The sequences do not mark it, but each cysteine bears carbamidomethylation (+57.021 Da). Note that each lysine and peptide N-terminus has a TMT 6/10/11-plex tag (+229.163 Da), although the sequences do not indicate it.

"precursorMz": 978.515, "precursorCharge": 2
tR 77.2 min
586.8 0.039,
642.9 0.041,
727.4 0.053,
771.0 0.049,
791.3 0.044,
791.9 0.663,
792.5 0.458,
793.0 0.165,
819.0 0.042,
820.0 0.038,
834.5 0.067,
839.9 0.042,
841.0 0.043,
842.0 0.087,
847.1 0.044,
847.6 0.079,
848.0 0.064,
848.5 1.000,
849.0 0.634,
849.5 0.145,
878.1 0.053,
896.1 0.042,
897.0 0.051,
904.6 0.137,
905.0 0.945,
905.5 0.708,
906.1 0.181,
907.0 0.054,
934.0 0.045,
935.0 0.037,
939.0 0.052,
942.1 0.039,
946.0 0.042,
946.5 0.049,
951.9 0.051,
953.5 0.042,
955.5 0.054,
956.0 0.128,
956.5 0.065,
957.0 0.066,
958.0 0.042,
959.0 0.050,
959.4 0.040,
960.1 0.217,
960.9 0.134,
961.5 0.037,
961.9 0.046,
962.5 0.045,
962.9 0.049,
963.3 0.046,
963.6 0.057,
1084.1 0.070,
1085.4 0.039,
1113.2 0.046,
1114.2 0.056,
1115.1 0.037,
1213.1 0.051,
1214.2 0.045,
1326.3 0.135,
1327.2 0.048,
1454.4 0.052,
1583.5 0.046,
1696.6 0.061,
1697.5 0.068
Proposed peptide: GQVEQANQELQELIQ (favoured, 80%) or another sequence or form (outside chance, 20%)
Precursor neutral mass: 1955.015 Da
Assignments:
586.8 0.039 <n/a>,
642.9 0.041 <b4>,
727.4 0.053 <n/a>,
771.0 0.049 <b5>,
791.3 0.044 <n/a>,
791.9 0.663 <n/a>,
792.5 0.458 <n/a>,
793.0 0.165 <n/a>,
819.0 0.042 <n/a>,
820.0 0.038 <n/a>,
834.5 0.067 <n/a>,
839.9 0.042 <n/a>,
841.0 0.043 <n/a>,
842.0 0.087 <b6>,
847.1 0.044 <n/a>,
847.6 0.079 <n/a>,
848.0 0.064 <n/a>,
848.5 1.000 <n/a>,
849.0 0.634 <n/a>,
849.5 0.145 <n/a>,
878.1 0.053 <n/a>,
896.1 0.042 <n/a>,
897.0 0.051 <n/a>,
904.6 0.137 <n/a>,
905.0 0.945 <n/a>,
905.5 0.708 <n/a>,
906.1 0.181 <n/a>,
907.0 0.054 <n/a>,
934.0 0.045 <n/a>,
935.0 0.037 <n/a>,
939.0 0.052 <b7-NH3>,
942.1 0.039 <n/a>,
946.0 0.042 <n/a>,
946.5 0.049 <n/a>,
951.9 0.051 <n/a>,
953.5 0.042 <n/a>,
955.5 0.054 <n/a>,
956.0 0.128 <n/a>,
956.5 0.065 <n/a>,
957.0 0.066 <n/a>,
958.0 0.042 <n/a>,
959.0 0.050 <n/a>,
959.4 0.040 <n/a>,
960.1 0.217 <n/a>,
960.9 0.134 <n/a>,
961.5 0.037 <n/a>,
961.9 0.046 <n/a>,
962.5 0.045 <n/a>,
962.9 0.049 <n/a>,
963.3 0.046 <n/a>,
963.6 0.057 <n/a>,
1084.1 0.070 <b8>,
1085.4 0.039 <n/a>,
1113.2 0.046 <n/a>,
1114.2 0.056 <y9>,
1115.1 0.037 <y9 M+1>,
1213.1 0.051 <n/a>,
1214.2 0.045 <n/a>,
1326.3 0.135 <b10>,
1327.2 0.048 <b10 M+1>,
1454.4 0.052 <b11>,
1583.5 0.046 <b12>,
1696.6 0.061 <b13>,
1697.5 0.068 <b13 M+1>

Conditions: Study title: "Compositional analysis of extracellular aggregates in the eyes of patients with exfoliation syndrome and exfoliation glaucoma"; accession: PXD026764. Sampled organism(s): Homo sapiens. The sample: material: lens capsule; fraction: 17% acetonitrile elution step. Protease used: trypsin. Setup: Orbitrap Fusion, CID. Fragment masses are of low resolution, good to about 0.5 m/z.